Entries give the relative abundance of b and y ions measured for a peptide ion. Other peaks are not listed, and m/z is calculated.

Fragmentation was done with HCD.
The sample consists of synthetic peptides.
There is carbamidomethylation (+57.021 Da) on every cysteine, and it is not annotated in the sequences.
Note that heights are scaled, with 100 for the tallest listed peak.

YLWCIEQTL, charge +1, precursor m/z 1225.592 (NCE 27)
277.155,25.10 b2|463.234,55.47 b3|623.265,100.00 b4
736.349,57.32 b5|865.391,62.26 b6|993.450,28.59 b7
1094.498,30.86 b8

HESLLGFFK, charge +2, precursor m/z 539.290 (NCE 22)
147.113,21.64 y1|267.109,85.11 b2|294.181,23.07 y2
354.141,6.49 b3|392.703,1.85 b7^2|441.250,3.87 y3
467.225,5.74 b4|498.271,12.20 y4|580.309,10.52 b5
611.355,8.10 y5|637.330,10.96 b6|724.439,5.86 y6
784.399,29.57 b7|811.471,100.00 y7|931.467,21.91 b8
940.514,64.36 y8

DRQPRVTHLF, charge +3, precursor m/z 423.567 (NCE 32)
166.086,22.50 y1|272.135,2.90 b2|279.170,7.95 y2
327.178,4.00 b5^2|376.712,1.10 b6^2|400.194,2.96 b3
427.236,24.32 b7^2|495.765,100.00 b8^2|552.307,6.58 b9^2
853.464,2.45 b7

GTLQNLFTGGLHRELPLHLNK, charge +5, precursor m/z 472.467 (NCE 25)
131.081,8.37 y2^2|147.113,7.28 y1|159.076,8.45 b2
256.153,1.73 y4^2|261.156,7.05 y2|361.221,4.95 y6^2
374.240,2.83 y3|400.219,2.61 b4|417.763,1.64 y7^2
419.579,1.30 y10^3|457.274,1.65 y11^3|476.281,4.57 y12^3
495.288,32.89 y13^3|511.299,4.11 y4|514.262,17.71 b5
528.970,100.00 y14^3|560.335,1.84 y9^2|577.993,40.26 y15^3
578.981,4.68 b16^3|627.346,13.20 b6|628.865,4.68 y10^2
653.702,3.46 y17^3|713.917,4.23 y12^2|721.436,10.14 y6
742.428,18.48 y13^2|792.952,9.48 y14^2|866.486,3.16 y15^2

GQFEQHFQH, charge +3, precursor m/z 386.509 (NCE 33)
156.077,100.00 y1|186.087,21.92 b2|284.135,8.32 y2
284.635,9.69 y4^2|348.664,1.68 y5^2|413.186,20.80 y6^2
431.204,22.68 y3|486.720,4.28 y7^2|568.263,15.72 y4
696.321,2.30 y5|825.364,3.14 y6

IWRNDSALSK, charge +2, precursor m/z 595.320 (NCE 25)
147.113,38.11 y1|234.145,99.12 y2|300.171,5.73 b2
347.229,17.75 y3|418.266,4.06 y4|422.209,4.93 b7^2
445.738,1.97 y8^2|456.272,5.29 b3|478.751,5.34 b8^2
505.298,42.46 y5|522.267,7.84 b9^2|538.778,12.08 y9^2
570.315,1.64 b4|620.325,2.08 y6|685.342,50.15 b5
734.368,4.30 y7|772.374,5.55 b6|843.411,52.59 b7
890.469,6.43 y8|956.495,100.00 b8|1043.527,50.49 b9
1076.548,2.32 y9

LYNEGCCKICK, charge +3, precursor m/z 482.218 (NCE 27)
147.113,4.97 y1|277.155,9.57 b2|307.143,10.96 y2
354.680,0.47 y5^2|391.198,1.02 b3|420.228,3.54 y3
434.696,1.41 y6^2|463.206,14.82 y7^2|520.240,0.41 b4
527.728,14.23 y8^2|548.323,1.68 y4|584.749,100.00 y9^2
649.770,0.26 b10^2|666.281,59.47 y10^2|708.353,3.45 y5
868.384,2.31 y6|925.405,11.77 y7|1025.418,1.19 b8
1054.448,2.63 y8|1168.491,0.33 y9